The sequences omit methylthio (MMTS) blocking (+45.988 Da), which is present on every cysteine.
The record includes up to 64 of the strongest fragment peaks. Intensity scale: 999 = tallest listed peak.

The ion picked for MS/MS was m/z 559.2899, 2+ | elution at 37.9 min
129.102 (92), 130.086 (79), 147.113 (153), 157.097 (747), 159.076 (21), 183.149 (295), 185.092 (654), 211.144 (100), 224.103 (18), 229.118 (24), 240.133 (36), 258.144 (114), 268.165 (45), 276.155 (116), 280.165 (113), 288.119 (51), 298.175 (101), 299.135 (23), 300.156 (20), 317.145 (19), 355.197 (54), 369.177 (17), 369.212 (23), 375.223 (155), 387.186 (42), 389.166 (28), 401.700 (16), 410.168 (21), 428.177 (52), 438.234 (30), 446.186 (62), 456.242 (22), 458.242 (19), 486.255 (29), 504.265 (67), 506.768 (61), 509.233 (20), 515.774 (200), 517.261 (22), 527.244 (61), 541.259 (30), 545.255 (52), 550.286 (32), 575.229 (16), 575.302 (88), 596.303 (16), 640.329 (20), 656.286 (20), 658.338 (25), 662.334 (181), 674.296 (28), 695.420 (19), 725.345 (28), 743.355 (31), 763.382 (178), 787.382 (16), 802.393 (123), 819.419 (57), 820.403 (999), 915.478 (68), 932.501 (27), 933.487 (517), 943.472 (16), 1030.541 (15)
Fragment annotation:
147.113  y1+
276.155  y2+
375.223  y3+
504.265  y4+
575.302  y5+
662.334  y6+
763.382  y7+
820.403  y8+
933.487  y9+
1030.541  y10+
515.774  y10++
185.092  b2+
298.175  b3+
355.197  b4+
456.242  b5+
743.355  b8+
129.102  y1-H2O+
130.086  y1-NH3+
258.144  y2-H2O+
486.255  y4-H2O+
802.393  y8-H2O+
401.700  y8-H2O++
915.478  y9-H2O+
458.242  y9-H2O++
506.768  y10-H2O++
280.165  b3-H2O+
438.234  b5-H2O+
596.303  b7-H2O+
725.345  b8-H2O+
157.097  a2+
550.286  precursor-H2O++
159.076  int. GT
183.149  int. PL-CO
211.144  int. PL
229.118  int. Q[Deamidated]V
268.165  int. PLG
288.119  int. SAQ[Deamidated]
300.156  int. AQ[Deamidated]V
317.145  int. GTSA
369.212  int. PLGT
387.186  int. SAQ[Deamidated]V
389.166  int. TSAQ[Deamidated]
ID: SPLGTSAQ[Deamidated]VEK
Posterior probability: 0.99
Other candidates: nothing close
Mods: deamidation on Q8; Formula: C47H80N12O19; Calculated mass: 1116.5663 Da; Bond coverage: 10 of 10; Source protein: Uncharacterized protein (AXG93_3102s1480, A0A176W9S1); Taxon: Marchantia polymorpha; Measured neutral mass: 1116.565 Da

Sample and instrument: organism=Marchantia polymorpha. Protease: trypsin. Spectra were acquired by HCD fragmentation; the instrument was Orbitrap Exploris 480.